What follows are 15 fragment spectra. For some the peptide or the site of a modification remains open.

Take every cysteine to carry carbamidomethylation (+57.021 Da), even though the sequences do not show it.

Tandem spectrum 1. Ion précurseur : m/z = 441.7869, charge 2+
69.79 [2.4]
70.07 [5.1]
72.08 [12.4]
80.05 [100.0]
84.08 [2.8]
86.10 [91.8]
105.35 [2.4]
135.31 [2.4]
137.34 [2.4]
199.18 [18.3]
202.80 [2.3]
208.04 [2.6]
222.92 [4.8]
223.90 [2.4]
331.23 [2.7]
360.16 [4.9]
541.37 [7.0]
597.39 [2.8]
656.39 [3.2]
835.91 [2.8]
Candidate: ILDPIAIK
Confidence: 90%
PTMs: none
Calculated mass: 881.5586 Da
Mass error: +0.7 ppm
Protein's organism: Nitrososphaera viennensis
Peak assignments: 70.07 is imm P; 84.08 is imm K-NH3; 86.10 is imm L/I; 199.18 is a2; 331.23 is y3; 541.37 is y5; 656.39 is y6

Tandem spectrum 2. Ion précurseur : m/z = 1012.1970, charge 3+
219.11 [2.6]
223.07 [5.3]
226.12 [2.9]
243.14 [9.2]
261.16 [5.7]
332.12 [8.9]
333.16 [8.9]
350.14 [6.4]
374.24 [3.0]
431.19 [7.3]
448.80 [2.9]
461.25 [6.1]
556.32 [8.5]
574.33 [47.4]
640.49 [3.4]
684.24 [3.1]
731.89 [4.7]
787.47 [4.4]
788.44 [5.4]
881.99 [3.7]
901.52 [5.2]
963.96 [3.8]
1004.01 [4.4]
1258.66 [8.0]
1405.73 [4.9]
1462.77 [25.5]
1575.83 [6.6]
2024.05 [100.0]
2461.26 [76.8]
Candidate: FANKIPLLYDEGSDVAREVVSEVEINK
Confidence: 60%
Alternatives: other, probability 40%
Peak assignments: 219.11 is b2; 243.14 is y2-H2O; 261.16 is y2; 333.16 is b3; 374.24 is y3; 461.25 is b4; 556.32 is b5-H2O; 574.33 is b5; 2461.26 is y22

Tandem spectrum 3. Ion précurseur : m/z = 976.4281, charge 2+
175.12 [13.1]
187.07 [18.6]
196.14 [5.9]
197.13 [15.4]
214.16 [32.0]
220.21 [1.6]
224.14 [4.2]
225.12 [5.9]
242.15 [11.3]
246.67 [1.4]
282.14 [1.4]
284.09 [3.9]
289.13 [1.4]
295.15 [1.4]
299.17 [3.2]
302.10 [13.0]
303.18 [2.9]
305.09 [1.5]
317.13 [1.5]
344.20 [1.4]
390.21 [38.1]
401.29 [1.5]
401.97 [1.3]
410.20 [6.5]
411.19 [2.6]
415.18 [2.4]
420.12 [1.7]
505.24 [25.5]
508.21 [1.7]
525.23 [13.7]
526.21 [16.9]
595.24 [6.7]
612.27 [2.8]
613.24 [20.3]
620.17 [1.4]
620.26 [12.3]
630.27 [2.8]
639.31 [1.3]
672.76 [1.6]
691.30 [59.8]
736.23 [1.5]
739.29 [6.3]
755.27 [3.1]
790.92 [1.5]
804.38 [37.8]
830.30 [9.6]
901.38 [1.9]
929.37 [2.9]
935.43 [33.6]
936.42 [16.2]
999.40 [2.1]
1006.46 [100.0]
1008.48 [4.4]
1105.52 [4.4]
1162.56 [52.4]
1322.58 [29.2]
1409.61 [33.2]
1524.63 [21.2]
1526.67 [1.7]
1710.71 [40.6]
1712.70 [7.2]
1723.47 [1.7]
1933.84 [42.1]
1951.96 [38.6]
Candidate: QLGEDSCGVAMIADDSGAR
Confidence: 99%
PTMs: only the fixed ones
Calculated mass: 1950.8411 Da
Mass error: +0.3 ppm
Protein's organism: Nitrososphaera viennensis
Peak assignments: 175.12 is y1; 187.07 is int. GE; 214.16 is a2; 224.14 is b2-H2O; 225.12 is b2-NH3; 242.15 is b2; 282.14 is b3-NH3; 284.09 is int. GED-H2O; 299.17 is b3; 302.10 is int. GED; 303.18 is y3; 305.09 is int. SCG; 317.13 is int. CGV; 390.21 is y4; 410.20 is b4-H2O; 411.19 is b4-NH3; 420.12 is int. DSCG; 505.24 is y5; 525.23 is b5-H2O; 526.21 is b5-NH3; 612.27 is b6-H2O; 613.24 is b6-NH3; 620.26 is y6; 630.27 is b6; 691.30 is y7; 804.38 is y8; 830.30 is b8-NH3; 929.37 is b9-NH3; 935.43 is y9; 1006.46 is y10; 1105.52 is y11; 1162.56 is y12; 1322.58 is y13; 1409.61 is y14; 1710.71 is y17

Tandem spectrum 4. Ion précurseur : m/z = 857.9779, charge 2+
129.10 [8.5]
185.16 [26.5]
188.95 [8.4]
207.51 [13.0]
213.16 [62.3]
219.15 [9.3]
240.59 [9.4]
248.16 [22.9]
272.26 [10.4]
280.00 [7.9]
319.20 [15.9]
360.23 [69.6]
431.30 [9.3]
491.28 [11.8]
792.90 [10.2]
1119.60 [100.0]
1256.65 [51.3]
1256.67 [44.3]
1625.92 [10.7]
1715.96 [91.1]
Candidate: LVFVHGGGKEVTATATK
Confidence: 90%
PTMs: none
Calculated mass: 1713.9414 Da
Mass error: -0.1 ppm
Protein's organism: Nitrososphaera viennensis
Peak assignments: 129.10 is y1-H2O; 185.16 is a2; 213.16 is b2; 248.16 is y2; 319.20 is y3; 360.23 is b3; 491.28 is y5; 1119.60 is y12; 1256.67 is y13

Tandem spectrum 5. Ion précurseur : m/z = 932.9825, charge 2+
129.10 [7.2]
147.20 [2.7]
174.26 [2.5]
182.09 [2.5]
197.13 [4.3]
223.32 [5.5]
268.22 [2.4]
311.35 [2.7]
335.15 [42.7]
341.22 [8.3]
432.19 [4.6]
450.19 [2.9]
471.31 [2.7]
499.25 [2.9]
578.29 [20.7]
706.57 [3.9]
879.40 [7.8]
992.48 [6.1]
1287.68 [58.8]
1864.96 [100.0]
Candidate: KGGSFTPVVISASAIDCR
Confidence: 60%
Alternatives: other, probability 40%
Peak assignments: 197.13 is int. PV; 335.15 is y2; 578.29 is b6; 879.40 is y8; 992.48 is y9; 1287.68 is y12; 1864.96 is precursor

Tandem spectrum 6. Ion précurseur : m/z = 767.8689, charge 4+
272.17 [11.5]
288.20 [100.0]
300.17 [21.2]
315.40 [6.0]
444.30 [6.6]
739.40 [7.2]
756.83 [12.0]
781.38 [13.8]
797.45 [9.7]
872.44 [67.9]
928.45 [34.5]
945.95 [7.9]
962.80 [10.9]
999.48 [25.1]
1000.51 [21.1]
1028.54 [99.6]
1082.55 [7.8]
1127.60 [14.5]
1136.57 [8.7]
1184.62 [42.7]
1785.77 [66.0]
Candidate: AILDRLDSSGVGVCLDTCHAFASGYDLR
Confidence: 90%
PTMs: only the fixed ones
Calculated mass: 3067.4492 Da
Mass error: -0.9 ppm
Protein's organism: Nitrososphaera viennensis
Peak assignments: 288.20 is y2; 756.83 is y13^2+; 781.38 is y7; 797.45 is b7; 928.45 is y8; 999.48 is y9; 1028.54 is b10; 1127.60 is b11; 1136.57 is y10; 1184.62 is b12; 1785.77 is y15

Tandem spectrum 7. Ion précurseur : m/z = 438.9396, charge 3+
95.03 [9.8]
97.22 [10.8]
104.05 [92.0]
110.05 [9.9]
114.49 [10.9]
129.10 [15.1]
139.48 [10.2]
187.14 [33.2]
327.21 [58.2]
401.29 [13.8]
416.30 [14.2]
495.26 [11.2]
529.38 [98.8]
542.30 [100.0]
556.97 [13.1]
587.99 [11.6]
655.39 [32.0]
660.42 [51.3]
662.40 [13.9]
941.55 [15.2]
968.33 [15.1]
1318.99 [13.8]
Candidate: VRASQLMLIRK
Confidence: 90%
PTMs: none
Calculated mass: 1313.7966 Da
Mass error: +0.3 ppm
Protein's organism: Nitrososphaera viennensis
Peak assignments: 104.05 is imm M; 129.10 is y1-H2O; 416.30 is y3; 529.38 is y4; 542.30 is b5; 655.39 is b6; 660.42 is y5

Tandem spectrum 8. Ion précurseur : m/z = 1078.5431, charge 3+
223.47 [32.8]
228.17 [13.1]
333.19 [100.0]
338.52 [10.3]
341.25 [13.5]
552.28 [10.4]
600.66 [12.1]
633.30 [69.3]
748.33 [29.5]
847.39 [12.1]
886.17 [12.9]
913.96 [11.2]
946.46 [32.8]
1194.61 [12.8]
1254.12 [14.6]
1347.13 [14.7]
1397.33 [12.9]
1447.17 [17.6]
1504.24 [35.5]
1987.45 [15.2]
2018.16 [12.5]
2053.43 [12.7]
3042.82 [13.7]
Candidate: KVLSNADVDEIERASQAGASFVVVDANDWK
Confidence: 90%
PTMs: none
Calculated mass: 3232.6000 Da
Mass error: +2.3 ppm
Protein's organism: Nitrososphaera viennensis
Peak assignments: 228.17 is b2; 333.19 is y2; 341.25 is b3; 633.30 is y5; 748.33 is y6; 847.39 is y7; 913.96 is b17^2+; 946.46 is y8; 1447.17 is y27^2+

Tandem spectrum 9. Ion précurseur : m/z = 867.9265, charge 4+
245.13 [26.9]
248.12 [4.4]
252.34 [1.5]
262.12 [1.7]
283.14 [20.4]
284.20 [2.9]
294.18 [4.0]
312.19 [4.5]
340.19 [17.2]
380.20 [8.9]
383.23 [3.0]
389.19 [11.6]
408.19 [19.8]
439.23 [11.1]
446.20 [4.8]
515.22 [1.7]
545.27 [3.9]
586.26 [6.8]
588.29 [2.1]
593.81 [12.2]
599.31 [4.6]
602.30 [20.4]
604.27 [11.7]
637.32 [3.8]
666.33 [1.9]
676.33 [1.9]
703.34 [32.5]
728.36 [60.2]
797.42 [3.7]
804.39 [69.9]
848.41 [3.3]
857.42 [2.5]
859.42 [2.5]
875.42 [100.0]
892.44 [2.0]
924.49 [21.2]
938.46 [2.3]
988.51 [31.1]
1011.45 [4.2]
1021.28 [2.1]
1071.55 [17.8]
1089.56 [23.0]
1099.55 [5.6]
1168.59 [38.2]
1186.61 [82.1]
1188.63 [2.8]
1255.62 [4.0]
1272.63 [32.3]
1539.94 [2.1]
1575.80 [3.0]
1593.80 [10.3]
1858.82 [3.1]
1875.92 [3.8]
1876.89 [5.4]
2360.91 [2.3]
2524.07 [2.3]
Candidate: KEMPLEPVFNSPGQYSAPFYPTIATTYTYR
Confidence: 99%
PTMs: none
Calculated mass: 3467.6748 Da
Mass error: +0.6 ppm
Protein's organism: Nitrososphaera viennensis
Peak assignments: 245.13 is int. PF; 262.12 is int. FN; 283.14 is int. PGQ; 294.18 is int. PTI-H2O; 312.19 is int. PTI; 340.19 is int. PLE; 383.23 is int. PTIA; 389.19 is b3; 408.19 is int. PFY; 439.23 is y3; 446.20 is int. FNSP; 545.27 is int. PVFNS; 593.81 is y10^2+; 599.31 is b5; 602.30 is y4; 604.27 is int. PGQYSA; 666.33 is y11-H2O^2+; 676.33 is b12-H2O^2+; 703.34 is y5; 728.36 is b6; 804.39 is y6; 857.42 is y7-H2O; 859.42 is b15^2+; 875.42 is y7; 924.49 is b8; 938.46 is b17^2+; 988.51 is y8; 1071.55 is b9; 1089.56 is y9; 1186.61 is y10; 1272.63 is b11; 1575.80 is y13-H2O; 1593.80 is y13

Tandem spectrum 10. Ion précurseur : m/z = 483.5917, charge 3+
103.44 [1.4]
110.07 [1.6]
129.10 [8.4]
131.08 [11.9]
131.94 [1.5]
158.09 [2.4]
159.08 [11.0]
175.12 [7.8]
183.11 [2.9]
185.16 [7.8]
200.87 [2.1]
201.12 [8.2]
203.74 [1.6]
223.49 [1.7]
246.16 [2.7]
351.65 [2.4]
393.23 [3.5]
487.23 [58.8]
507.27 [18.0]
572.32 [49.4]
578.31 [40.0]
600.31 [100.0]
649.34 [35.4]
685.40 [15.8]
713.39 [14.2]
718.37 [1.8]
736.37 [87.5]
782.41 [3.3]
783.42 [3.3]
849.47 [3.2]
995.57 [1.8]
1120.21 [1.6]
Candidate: RGSEGIISAANFAR
Confidence: 99%
PTMs: none
Calculated mass: 1447.7532 Da
Mass error: +0.1 ppm
Protein's organism: Nitrososphaera viennensis
Peak assignments: 131.08 is int. SA-CO; 158.09 is y1-NH3; 159.08 is int. SA; 175.12 is y1; 183.11 is int. IS-H2O; 201.12 is int. IS; 246.16 is y2; 393.23 is y3; 487.23 is b5; 507.27 is y4; 572.32 is a6; 578.31 is y5; 600.31 is b6; 649.34 is y6; 685.40 is a7; 713.39 is b7; 718.37 is y7-H2O; 736.37 is y7; 782.41 is b8-H2O

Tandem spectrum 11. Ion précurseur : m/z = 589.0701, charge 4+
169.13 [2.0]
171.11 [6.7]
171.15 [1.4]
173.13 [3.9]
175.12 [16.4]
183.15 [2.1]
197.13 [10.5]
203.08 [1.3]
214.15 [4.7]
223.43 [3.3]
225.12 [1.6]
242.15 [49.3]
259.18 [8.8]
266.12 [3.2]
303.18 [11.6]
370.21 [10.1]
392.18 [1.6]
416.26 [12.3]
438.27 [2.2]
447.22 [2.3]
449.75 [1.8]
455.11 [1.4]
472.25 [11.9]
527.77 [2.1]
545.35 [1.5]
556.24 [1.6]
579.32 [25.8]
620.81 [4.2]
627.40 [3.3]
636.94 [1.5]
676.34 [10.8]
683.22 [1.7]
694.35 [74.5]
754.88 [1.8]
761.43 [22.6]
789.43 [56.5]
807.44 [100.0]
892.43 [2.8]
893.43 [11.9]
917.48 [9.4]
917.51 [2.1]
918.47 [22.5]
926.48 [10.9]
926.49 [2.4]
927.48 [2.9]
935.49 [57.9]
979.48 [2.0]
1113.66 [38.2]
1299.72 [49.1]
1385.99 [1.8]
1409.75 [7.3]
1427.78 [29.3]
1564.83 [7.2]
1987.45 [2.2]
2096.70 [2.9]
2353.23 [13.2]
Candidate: TVRDFGIHQGEPIGAMVTLRR
Confidence: 90%
PTMs: none
Calculated mass: 2352.2485 Da
Mass error: +1.2 ppm
Protein's organism: Nitrososphaera viennensis
Peak assignments: 173.13 is a2; 175.12 is y1; 242.15 is int. IGA; 472.25 is b4; 527.77 is b9^2+; 545.35 is y4; 620.81 is b11^2+; 627.40 is y5-NH3; 676.34 is b6; 761.43 is a7; 789.43 is b7; 926.48 is b8; 1113.66 is y10; 1299.72 is y12; 1409.75 is y13-H2O; 1427.78 is y13; 1564.83 is y14

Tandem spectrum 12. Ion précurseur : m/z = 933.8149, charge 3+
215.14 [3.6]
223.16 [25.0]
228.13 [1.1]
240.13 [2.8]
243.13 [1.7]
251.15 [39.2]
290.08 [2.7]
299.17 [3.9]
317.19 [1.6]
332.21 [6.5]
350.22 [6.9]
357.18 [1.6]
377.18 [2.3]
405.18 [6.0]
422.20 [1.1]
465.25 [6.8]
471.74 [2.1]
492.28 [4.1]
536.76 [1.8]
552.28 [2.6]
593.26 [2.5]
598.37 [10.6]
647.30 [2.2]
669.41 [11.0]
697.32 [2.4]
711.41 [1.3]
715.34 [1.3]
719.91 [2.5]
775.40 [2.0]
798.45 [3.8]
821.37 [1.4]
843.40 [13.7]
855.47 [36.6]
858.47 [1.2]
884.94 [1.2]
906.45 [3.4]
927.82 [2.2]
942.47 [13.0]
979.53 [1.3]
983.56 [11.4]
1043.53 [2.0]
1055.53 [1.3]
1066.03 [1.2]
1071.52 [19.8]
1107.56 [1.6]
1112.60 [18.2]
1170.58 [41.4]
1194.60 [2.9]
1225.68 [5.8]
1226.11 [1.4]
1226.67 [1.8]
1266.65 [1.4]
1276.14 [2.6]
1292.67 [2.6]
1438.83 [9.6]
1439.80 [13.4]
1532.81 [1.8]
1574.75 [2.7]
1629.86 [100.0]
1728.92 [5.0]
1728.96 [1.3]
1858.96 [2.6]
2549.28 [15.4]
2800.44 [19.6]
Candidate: HLVDSYQVEVPSGYIEKGEAPLAAAR
Confidence: 99%
PTMs: none
Calculated mass: 2798.4239 Da
Mass error: -0.4 ppm
Protein's organism: Nitrososphaera viennensis
Peak assignments: 215.14 is int. IE-CO; 223.16 is a2; 228.13 is int. QV; 243.13 is int. IE; 251.15 is b2; 317.19 is y3; 332.21 is b3-H2O; 350.22 is b3; 357.18 is int. QVE; 405.18 is int. PSGY; 422.20 is b7^2+; 465.25 is b4; 471.74 is b8^2+; 492.28 is y10^2+; 552.28 is b5; 598.37 is y6; 647.30 is int. PSGYIE; 669.41 is y7; 697.32 is b6-H2O; 715.34 is b6; 798.45 is y8; 843.40 is b7; 855.47 is y9; 927.82 is precursor-H2O^3+; 942.47 is b8; 983.56 is y10; 1066.03 is b19^2+; 1071.52 is b9; 1112.60 is y11; 1170.58 is b10; 1225.68 is y12; 1532.81 is y15; 1574.75 is b14; 1629.86 is y16; 1728.92 is y17; 2549.28 is y24

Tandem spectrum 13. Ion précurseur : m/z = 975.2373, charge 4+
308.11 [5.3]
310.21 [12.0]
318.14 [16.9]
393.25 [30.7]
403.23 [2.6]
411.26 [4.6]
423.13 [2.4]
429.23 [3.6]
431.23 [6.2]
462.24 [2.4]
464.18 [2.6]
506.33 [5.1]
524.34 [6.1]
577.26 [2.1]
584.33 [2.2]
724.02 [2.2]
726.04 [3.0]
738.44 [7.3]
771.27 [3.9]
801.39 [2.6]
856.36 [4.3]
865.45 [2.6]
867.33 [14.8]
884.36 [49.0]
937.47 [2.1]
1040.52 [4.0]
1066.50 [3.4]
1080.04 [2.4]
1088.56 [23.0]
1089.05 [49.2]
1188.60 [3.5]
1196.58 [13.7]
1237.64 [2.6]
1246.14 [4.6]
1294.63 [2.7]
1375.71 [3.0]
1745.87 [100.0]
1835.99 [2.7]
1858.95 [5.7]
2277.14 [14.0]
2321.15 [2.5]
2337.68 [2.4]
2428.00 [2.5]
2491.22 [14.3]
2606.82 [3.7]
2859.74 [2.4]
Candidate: FCDSFNIPIVTLVDTPGYLPGTDQEHNGIIRHGSK
Confidence: 90%
PTMs: only the fixed ones
Calculated mass: 3896.9156 Da
Mass error: +1.2 ppm
Protein's organism: Nitrososphaera viennensis
Peak assignments: 308.11 is b2; 310.21 is int. PIV; 318.14 is int. PGY; 411.26 is int. PIVT; 423.13 is b3; 429.23 is int. TLVD; 431.23 is int. PGYL; 462.24 is int. SFNI; 464.18 is int. DSFN; 524.34 is int. PIVTL; 584.33 is y5; 726.04 is y20^3+; 771.27 is b6; 856.36 is a7; 867.33 is b7-NH3; 884.36 is b7; 1080.04 is y20-NH3^2+; 1088.56 is y20^2+; 1196.58 is y22^2+; 1246.14 is y23^2+; 1294.63 is b11; 1375.71 is y12; 1745.87 is y16; 1858.95 is y17; 2277.14 is y21; 2491.22 is y23

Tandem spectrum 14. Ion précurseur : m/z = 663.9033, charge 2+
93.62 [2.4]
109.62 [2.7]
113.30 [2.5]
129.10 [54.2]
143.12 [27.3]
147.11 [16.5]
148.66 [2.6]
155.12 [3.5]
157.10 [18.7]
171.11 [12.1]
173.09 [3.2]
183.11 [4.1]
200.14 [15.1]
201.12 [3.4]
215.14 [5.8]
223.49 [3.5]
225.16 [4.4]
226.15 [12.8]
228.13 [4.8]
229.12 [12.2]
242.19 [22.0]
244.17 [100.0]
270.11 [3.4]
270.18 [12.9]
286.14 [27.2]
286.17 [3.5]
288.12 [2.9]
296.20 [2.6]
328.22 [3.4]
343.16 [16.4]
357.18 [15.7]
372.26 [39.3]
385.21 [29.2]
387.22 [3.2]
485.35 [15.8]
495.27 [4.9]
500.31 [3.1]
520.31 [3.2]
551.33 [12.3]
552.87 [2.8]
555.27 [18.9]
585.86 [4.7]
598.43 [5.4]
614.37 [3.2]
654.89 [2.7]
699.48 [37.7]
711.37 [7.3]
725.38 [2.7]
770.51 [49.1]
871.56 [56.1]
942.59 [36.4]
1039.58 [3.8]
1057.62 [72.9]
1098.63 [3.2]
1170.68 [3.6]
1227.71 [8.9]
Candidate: VGIDATATILKPK
Confidence: 99%
PTMs: none
Calculated mass: 1325.7919 Da
Mass error: +0.1 ppm
Protein's organism: Nitrososphaera viennensis
Peak assignments: 129.10 is a2; 143.12 is int. GI-CO; 147.11 is y1; 157.10 is b2; 171.11 is int. GI; 173.09 is int. AT; 201.12 is int. ID-CO; 215.14 is int. TI; 226.15 is y2-H2O; 229.12 is int. ID; 242.19 is a3; 244.17 is y2; 270.11 is int. DAT-H2O; 270.18 is b3; 286.14 is int. GID; 286.17 is int. ATI; 288.12 is int. DAT; 328.22 is int. TIL; 357.18 is int. GIDA; 372.26 is y3; 385.21 is b4; 387.22 is int. TATI; 485.35 is y4; 520.31 is y10-H2O^2+; 585.86 is y11^2+; 598.43 is y5; 614.37 is y12^2+; 654.89 is precursor-H2O^2+; 699.48 is y6; 711.37 is b8-H2O; 770.51 is y7; 871.56 is y8; 942.59 is y9; 1057.62 is y10

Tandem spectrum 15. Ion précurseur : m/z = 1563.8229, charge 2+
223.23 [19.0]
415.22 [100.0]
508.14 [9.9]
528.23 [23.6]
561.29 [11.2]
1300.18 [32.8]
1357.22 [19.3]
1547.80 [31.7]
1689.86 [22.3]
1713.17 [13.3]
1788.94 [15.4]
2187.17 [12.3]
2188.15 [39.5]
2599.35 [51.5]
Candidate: SVLDIPESVDLAVVAAPSRFTPAVMEEVGK
Confidence: 60%
Alternatives: other, probability 40%
Peak assignments: 415.22 is b4; 528.23 is int. PESVD; 561.29 is y5; 1300.18 is y25^2+; 1547.80 is y14; 1689.86 is y16; 1788.94 is y17; 2599.35 is y25

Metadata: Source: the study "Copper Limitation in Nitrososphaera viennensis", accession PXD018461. The sample was obtained from Nitrososphaera viennensis EN76. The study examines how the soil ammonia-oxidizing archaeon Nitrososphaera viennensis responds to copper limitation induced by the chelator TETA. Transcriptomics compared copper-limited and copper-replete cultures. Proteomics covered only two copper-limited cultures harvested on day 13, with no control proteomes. The proteins underwent trypsin digestion. What were the spectra measured on? Q Exactive Plus. Fragment m/z values are singly charged equivalents where a charge could be assigned, and as recorded otherwise.